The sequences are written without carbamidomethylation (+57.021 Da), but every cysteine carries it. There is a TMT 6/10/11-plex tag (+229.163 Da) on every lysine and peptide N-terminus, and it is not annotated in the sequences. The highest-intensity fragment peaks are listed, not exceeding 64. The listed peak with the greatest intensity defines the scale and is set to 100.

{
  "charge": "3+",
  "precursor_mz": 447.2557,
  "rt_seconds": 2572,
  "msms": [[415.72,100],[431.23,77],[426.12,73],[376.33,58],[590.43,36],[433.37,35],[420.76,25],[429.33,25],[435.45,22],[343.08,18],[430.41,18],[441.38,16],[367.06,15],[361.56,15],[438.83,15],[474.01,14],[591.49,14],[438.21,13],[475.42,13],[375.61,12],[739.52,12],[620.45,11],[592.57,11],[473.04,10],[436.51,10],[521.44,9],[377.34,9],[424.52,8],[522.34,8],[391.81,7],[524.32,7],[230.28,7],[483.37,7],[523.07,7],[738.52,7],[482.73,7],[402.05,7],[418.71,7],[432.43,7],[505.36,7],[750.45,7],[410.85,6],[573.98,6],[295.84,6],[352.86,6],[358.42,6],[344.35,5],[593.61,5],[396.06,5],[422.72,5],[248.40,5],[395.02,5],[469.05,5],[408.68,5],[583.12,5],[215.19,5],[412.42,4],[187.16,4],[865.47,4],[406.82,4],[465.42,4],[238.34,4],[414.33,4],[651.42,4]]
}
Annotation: y4++ or b4++ (375.61) | y1 (376.33) | b5++ (426.12) | prec-H2O+++ (441.38) | b6-H2O++ or y6-NH3++ (474.01) | y3 or b3 (590.43)
Candidate: M[+15.9949]VNCTIK
Est. probability: 0.65
Other contenders: another sequence or form, 0.35
Observed mass: 1338.745 Da

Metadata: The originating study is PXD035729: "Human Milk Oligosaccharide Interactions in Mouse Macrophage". The sample was taken from Mus musculus. Proteins were digested with trypsin. Fragmentation | CID. Fragment m/z values are accurate only to about 0.5.